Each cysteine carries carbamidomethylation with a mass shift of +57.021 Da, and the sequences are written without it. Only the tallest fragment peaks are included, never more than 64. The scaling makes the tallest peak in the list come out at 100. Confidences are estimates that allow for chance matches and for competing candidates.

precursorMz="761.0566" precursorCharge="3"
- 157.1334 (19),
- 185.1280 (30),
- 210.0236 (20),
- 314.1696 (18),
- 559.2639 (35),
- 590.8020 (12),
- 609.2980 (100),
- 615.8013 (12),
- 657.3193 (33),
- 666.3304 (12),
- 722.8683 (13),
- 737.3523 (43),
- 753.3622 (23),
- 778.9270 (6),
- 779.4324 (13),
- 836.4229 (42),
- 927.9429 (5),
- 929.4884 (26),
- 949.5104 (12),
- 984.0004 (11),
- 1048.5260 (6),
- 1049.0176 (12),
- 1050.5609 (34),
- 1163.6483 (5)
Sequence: LAELCQHHQITLVQPSSYR picked at isotope +1, probability 0.90
Theoretical neutral mass: 2279.1481 Da; Explained intensity: 79%
Explained peaks:
ion	m/z
y5	609.2980
y6	737.3523
y7	836.4229
y8	949.5104
y9	1050.5609
y10	1163.6483
y16(2+)	984.0004
y17(2+)	1048.5260
b2	185.1280
b3	314.1696
b9(2+)	559.2639
b10(2+)	615.8013
b11(2+)	666.3304
b12(2+)	722.8683
b11-18(2+)	657.3193
a2	157.1334

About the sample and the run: Source organism: Pseudomonas putida KT2440. enzyme=trypsin. The measurements were made on LTQ Orbitrap XL.